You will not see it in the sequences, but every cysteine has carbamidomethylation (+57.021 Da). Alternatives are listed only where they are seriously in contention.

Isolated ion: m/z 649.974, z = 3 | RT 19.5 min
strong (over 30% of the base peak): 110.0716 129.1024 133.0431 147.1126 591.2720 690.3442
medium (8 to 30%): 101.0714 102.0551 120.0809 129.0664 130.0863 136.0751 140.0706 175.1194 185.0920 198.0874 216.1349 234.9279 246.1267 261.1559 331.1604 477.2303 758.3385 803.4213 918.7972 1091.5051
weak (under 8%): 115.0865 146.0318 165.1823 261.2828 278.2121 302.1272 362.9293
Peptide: SKDPN(deam)SQVGACIVNSENK (60%) / SKDPNSQ(deam)VGACIVNSENK (35%)
Protein match: Deoxycytidylate deaminase (DCTD, P32321) | Position in protein: 30-47 | Protein's organism: Homo sapiens | Observed mass: 1946.900 Da
Labelled peaks (top candidate):
101.0714,immonium Q
102.0551,immonium E
129.0664,internal-GA
129.1024,y1-H2O
130.0863,y1-NH3
133.0431,immonium C(cam)
147.1126,y1
216.1349,b2
261.1559,y2
331.1604,b3
477.2303,y4
591.2720,y5
690.3442,y6
758.3385,b7
803.4213,y7
1091.5051,y10

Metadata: Organism: Homo sapiens. Recorded for this sample: material: primary fibroblasts; treatment: untreated control; extract: cytoplasmic fraction; method: LC-MS/MS data-dependent, Q Exactive, label-free. Proteolysis was carried out with trypsin. Note that fragmentation was by HCD.